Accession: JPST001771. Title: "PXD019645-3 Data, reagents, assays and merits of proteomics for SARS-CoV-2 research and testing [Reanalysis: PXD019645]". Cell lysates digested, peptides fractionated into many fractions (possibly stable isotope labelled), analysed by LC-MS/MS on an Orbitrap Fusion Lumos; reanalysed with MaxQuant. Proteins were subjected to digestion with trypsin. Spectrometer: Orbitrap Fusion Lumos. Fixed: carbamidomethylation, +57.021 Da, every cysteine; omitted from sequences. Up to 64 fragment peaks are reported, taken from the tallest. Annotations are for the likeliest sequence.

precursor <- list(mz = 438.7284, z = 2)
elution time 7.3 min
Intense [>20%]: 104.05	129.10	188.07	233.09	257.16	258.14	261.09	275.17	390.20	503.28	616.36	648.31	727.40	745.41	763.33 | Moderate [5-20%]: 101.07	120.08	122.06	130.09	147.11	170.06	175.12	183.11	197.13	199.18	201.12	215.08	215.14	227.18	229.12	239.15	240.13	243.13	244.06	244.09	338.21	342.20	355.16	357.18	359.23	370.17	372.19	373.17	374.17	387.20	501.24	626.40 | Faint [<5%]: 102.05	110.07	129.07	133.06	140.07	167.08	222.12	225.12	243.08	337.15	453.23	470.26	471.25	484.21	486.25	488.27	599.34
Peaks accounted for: 147.11 y1 +K, 275.17 y2 +Q, 390.20 y3 +D, 503.28 y4 +L, 616.36 y5 +L, 745.41 y6 +E, 261.09 b2 +ME, 374.17 b3 +L, 129.10 y1-H2O, 130.09 y1-NH3, 257.16 y2-H2O, 258.14 y2-NH3, 372.19 y3-H2O, 373.17 y3-NH3, 486.25 y4-NH3, 599.34 y5-NH3, 727.40 y6-H2O, 243.08 b2-H2O, 233.09 a2, 199.18 int(LL-CO), 215.14 int(EL-CO), 225.12 int(EL-H2O), 227.18 int(LL), 243.13 int(EL), 244.09 int(DQ), 342.20 int(LLD), 357.18 int(LDQ), 470.26 int(LLDQ), 101.07 imm(Q), 102.05 imm(E), 104.05 imm(M)
Call: MELLDQK
How sure: firm, 99%
Competing matches: none close
Molecular formula: C37H65N9O13S; Intensity explained: 72%; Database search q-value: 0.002; Observed mass: 875.442 Da; Order not fixed by the main ion series: none
Probably co-isolated: LDFNPDR [z=2] - 175.12 y1, 229.12 b2, 387.20 y3, 501.24 y4, 648.31 y5, 763.33 y6